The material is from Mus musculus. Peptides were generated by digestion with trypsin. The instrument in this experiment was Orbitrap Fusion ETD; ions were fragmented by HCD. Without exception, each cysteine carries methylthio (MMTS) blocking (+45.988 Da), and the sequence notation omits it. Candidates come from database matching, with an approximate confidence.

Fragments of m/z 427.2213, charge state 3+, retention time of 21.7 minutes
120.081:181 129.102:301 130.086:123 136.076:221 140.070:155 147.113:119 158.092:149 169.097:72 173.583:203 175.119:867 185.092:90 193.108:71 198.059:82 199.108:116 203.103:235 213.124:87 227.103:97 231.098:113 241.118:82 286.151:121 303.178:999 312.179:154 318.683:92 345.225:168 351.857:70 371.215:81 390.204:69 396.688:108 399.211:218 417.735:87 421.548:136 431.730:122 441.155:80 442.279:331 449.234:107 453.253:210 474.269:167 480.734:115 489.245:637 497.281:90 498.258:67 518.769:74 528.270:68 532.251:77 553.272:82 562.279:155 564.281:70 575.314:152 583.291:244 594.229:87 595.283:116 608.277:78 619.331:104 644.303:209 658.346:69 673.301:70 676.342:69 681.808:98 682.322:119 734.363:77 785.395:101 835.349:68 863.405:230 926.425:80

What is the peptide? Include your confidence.
  PERPRPEDQR	firm

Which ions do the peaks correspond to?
[(158.09, "y1-NH3"), (175.12, "y1"), (199.11, "a2"), (227.10, "b2"), (286.15, "y2-NH3"), (303.18, "y2"), (318.68, "b5++"), (351.86, "y8+++"), (421.55, "parent-NH3+++"), (431.73, "b7++"), (449.23, "y7++"), (480.73, "b8-NH3++"), (489.25, "b8++"), (518.77, "y8-NH3++"), (553.27, "b9++"), (583.29, "y9-NH3++"), (595.28, "internal PRPED"), (619.33, "b5-NH3"), (644.30, "y5")]